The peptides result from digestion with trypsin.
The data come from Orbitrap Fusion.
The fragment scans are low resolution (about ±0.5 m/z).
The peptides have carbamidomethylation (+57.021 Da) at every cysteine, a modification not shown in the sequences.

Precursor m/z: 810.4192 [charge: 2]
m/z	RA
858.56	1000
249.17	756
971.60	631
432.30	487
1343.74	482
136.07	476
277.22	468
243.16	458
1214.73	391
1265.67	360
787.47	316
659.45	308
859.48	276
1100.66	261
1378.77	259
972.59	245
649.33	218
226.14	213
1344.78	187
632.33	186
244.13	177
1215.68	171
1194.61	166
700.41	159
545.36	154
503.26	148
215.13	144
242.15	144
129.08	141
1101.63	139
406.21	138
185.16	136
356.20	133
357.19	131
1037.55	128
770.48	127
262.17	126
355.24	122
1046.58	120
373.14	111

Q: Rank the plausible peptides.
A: YLENEIAQNIGLDK (high, 99%)

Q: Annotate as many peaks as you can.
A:
262.17 y2
432.30 y4
545.36 y5
659.45 y6
787.47 y7
858.56 y8
971.60 y9
1100.66 y10
1214.73 y11
1343.74 y12
277.22 b2
406.21 b3
649.33 b5
129.08 y1-H2O
770.48 y7-NH3
503.26 b4-NH3
632.33 b5-NH3
249.17 a2
859.48 y8 13C
972.59 y9 13C
1101.63 y10 13C
1215.68 y11 13C
1344.78 y12 13C

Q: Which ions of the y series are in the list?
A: y2, y4, y5, y6, y7, y8, y9, y10, y11 and y12.

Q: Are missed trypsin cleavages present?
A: Missed cleavages: none.